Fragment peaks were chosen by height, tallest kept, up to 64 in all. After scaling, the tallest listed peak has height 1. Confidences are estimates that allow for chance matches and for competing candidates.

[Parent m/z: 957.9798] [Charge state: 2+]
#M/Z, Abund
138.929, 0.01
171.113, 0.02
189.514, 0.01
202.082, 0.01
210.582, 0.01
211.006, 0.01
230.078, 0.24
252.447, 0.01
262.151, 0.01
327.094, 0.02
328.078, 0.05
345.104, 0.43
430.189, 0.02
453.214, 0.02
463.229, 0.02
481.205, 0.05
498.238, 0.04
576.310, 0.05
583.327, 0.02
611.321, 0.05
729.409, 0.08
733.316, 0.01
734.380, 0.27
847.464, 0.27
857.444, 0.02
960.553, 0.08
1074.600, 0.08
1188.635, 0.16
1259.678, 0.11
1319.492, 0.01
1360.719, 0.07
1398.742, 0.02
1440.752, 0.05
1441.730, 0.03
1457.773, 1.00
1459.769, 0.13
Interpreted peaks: 171.113 = IG internal; 202.082 = a2; 230.078 = b2; 262.151 = y2; 327.094 = b3-H2O; 328.078 = b3-NH3; 345.104 = b3; 463.229 = y4; 576.310 = y5; 734.380 = y7; 847.464 = y8; 960.553 = y9; 1074.600 = y10; 1188.635 = y11; 1259.678 = y12; 1360.719 = y13; 1440.752 = y14-NH3; 1457.773 = y14
Suggested sequence: NDDIPTANNIIGTLSNSR, 99%
Molecular formula: C78H131N25O31
Monoisotopic mass: 1913.9443 Da
Matched intensity: 84%
Cleavages seen: 13 of 17
Source protein: Kelch-like protein diablo (LOC113495062, A0A7E5VMB9)
Position in protein: 653-670
Residues the ladder does not order: N1-D2, G12-T13, S15-N16, S17-R18

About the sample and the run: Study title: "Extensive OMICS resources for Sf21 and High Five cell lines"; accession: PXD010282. Species listed for the study: Spodoptera frugiperda and Trichoplusia ni. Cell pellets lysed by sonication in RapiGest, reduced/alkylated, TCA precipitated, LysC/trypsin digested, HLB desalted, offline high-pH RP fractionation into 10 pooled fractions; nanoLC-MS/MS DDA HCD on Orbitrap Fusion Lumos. Recorded for this sample: strain: High Five; material: cells; extract: tryptic peptides, high pH reversed-phase prefractionated; method: MaxQuant Andromeda peak list, HCD FTMS. Protein cleavage by trypsin. Fragments with a clear isotope pattern were recalculated as singly charged ions.